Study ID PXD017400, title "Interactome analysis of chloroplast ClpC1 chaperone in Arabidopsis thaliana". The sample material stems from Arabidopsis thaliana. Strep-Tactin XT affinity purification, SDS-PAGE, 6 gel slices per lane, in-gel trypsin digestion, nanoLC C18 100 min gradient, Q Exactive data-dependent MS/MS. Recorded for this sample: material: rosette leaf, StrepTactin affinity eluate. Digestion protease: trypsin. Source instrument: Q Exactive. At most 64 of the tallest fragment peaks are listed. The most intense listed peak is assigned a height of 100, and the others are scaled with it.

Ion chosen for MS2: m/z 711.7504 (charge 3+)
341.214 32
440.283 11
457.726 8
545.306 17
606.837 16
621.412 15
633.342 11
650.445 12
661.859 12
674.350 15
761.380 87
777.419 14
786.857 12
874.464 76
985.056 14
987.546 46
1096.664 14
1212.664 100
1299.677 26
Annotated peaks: y4 545.306 | y5 674.350 | y6 761.380 | y7 874.464 | y8 987.546 | y10 1212.664 | y10++ 606.837 | y11 1299.677 | b3 341.214 | b4 440.283
ID: LQVVPLLASPQLISELEQR
Probability: 0.99
Elemental formula: C96H165N25O29
Mass error: +4.2 ppm
Intensity explained: 79%
Bond coverage: 9 of 18
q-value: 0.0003
Residues whose order the peaks leave open: L1-V3, P5-A8, P10-Q11, L16-R19